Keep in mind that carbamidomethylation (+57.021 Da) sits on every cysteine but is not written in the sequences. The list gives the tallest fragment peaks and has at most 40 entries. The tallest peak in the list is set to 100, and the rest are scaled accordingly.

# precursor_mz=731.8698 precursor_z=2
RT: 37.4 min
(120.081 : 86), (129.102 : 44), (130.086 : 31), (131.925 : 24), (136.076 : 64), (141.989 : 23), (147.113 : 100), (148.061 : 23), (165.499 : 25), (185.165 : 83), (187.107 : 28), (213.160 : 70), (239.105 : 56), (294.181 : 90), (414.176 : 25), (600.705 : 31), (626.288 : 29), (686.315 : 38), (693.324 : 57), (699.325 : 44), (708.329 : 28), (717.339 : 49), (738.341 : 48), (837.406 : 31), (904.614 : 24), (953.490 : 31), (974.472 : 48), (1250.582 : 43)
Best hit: LVFEHVNNTDFK - 0.99
Elemental formula: C67H99N17O20
Precursor mass error: -0.1 ppm
Matched intensity: 57%
Cleavages seen: 7 of 11
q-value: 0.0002
Neutral mass: 1461.725 Da
Order not shown by the fragments: L1-V2, F3-E4, T9-D10
Interpreted peaks: 120.081 F immonium; 129.102 y1-H2O; 130.086 y1-NH3; 147.113 y1; 185.165 a2; 213.160 b2; 294.181 y2; 414.176 FEH internal; 738.341 y6; 837.406 y7; 953.490 b8; 974.472 y8; 1250.582 y10

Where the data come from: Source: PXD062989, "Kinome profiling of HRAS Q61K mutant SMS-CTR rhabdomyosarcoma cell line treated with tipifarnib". Source organism: Homo sapiens. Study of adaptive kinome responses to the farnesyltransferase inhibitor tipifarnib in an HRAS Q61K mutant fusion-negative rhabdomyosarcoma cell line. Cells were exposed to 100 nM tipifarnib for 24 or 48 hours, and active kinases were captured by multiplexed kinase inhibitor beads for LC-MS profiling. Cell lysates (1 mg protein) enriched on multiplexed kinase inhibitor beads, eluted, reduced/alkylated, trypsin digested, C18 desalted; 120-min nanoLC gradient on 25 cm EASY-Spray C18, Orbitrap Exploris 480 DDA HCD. Sample details: strain: SMS-CTR; material: rhabdomyosarcoma cell line; genotype: HRAS Q61K mutant; extract: multiplexed kinase inhibitor bead enrichment. Enzyme used for proteolysis: trypsin. Fragmentation method: HCD.